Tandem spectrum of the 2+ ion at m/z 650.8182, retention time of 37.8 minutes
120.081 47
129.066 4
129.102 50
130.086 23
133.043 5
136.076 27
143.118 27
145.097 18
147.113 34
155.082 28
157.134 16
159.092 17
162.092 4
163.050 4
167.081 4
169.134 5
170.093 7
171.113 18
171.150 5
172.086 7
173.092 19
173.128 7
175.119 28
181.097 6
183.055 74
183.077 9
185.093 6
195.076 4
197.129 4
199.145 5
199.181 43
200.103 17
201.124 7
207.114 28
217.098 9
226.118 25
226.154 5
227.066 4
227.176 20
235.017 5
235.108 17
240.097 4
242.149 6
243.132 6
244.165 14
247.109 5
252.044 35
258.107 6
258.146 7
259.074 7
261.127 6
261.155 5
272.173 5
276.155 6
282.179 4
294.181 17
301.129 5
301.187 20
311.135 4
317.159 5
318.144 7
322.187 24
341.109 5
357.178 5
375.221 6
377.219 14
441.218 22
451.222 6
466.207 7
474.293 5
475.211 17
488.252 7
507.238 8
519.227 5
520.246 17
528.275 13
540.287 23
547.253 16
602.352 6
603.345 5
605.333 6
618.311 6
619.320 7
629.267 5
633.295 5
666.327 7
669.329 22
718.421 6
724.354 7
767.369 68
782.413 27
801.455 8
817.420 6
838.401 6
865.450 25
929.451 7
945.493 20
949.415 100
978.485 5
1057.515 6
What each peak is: 147.113 is y1 | 294.181 is y2 | 441.218 is y3 | 540.287 is y4 | 669.329 is y5 | 782.413 is y6 | 929.451 is y7 | 1057.515 is y8 | 173.092 is b2 | 519.227 is b5 | 129.102 is y1-H2O | 130.086 is y1-NH3 | 377.219 is y3-CH4SO | 605.333 is y5-CH4SO | 865.450 is y7-CH4SO | 520.246 is y8-H2O++ | 155.082 is b2-H2O | 226.118 is b3-H2O | 145.097 is a2 | 120.081 is imm F
Best candidate: ATAQM(ox)LEVM(ox)FK, secure
PTMs: oxidation on M5 and oxidation on M9
Formula: C56H93N13O18S2
Precursor mass error: +1.2 ppm
Intensity explained: 30%
Source protein: Lipopolysaccharide-binding protein (LBP, P18428)
Residues: 238-248
Organism: Homo sapiens
Residues whose order the peaks leave open: A1-T2

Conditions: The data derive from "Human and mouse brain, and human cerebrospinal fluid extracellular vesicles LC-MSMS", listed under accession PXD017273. Organisms in this study: Homo sapiens and Mus musculus. Proteolysis was carried out with trypsin. Acquisition details: instrument Q Exactive HF, fragmentation HCD.